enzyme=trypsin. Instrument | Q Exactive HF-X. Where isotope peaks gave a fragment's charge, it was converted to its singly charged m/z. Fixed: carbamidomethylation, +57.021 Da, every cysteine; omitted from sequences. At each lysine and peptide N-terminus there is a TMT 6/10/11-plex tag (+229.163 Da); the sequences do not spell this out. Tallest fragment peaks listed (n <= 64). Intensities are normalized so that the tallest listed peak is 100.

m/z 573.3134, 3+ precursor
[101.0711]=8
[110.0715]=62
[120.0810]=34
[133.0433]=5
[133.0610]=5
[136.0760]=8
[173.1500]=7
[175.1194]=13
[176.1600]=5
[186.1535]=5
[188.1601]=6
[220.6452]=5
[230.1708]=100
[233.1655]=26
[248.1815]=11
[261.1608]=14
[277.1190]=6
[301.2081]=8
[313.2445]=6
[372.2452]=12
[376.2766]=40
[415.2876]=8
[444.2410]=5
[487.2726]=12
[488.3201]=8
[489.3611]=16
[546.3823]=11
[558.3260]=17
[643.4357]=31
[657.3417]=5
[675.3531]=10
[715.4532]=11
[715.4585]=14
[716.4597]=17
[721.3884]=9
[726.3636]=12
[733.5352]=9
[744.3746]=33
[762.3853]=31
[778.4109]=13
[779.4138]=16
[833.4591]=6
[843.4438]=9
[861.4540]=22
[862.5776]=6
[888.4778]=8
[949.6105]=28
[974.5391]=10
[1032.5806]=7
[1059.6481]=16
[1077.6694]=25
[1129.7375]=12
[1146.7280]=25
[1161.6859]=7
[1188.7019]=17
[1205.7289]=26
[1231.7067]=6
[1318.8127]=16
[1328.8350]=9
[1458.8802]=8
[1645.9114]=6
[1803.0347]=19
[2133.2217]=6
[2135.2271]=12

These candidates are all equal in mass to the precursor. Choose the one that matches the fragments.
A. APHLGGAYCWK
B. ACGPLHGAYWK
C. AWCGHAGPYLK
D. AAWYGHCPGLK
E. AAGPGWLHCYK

AAWYGHCPGLK, listed as D.

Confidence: 0.99
Marked peaks: 376.2766: y1; 489.3611: y2; 546.3823: y3; 643.4357: y4; 301.2081: b1; 372.2452: b2; 558.3260: b3; 721.3884: b4; 778.4109: b5; 110.0715: H immonium; 133.0433: C(cam) immonium; 136.0760: Y immonium; 230.1708: tag ion